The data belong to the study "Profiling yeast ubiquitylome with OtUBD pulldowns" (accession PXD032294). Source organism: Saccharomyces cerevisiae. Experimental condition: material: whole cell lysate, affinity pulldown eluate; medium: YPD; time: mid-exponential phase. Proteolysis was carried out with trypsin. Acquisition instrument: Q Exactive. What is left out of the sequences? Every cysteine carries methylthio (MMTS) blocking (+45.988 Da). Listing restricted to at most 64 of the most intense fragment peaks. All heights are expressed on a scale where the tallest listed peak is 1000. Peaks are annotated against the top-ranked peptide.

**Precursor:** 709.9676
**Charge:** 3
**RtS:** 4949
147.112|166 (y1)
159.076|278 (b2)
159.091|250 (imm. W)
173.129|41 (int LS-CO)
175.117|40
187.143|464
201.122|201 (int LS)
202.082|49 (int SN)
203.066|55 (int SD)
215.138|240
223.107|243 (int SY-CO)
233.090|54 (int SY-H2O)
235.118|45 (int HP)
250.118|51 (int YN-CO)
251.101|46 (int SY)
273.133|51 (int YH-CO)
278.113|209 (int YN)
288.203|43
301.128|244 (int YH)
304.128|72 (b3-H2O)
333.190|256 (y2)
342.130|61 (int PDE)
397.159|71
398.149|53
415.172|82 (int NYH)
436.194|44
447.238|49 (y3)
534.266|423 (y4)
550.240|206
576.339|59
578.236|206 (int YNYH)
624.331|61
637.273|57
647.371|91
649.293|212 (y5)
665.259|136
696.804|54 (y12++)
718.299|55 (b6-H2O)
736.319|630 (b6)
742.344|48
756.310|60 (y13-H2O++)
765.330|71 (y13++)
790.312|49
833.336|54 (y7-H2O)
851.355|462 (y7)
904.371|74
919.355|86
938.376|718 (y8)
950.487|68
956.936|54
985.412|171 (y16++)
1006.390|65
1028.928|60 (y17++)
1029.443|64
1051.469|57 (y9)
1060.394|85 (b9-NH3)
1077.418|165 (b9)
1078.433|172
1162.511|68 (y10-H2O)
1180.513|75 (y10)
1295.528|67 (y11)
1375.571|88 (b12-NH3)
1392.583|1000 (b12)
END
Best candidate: ASYNYHPDELSDSDSNWK 99%
Modifications: none
Chemical formula: C92H126N24O35
Calculated monoisotopic mass: 2126.8817 Da
Precursor mass error: -0.4 ppm
Cleavages seen: 15 of 17
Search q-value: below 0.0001
Species: Saccharomyces cerevisiae
Observed mass: 2126.881 Da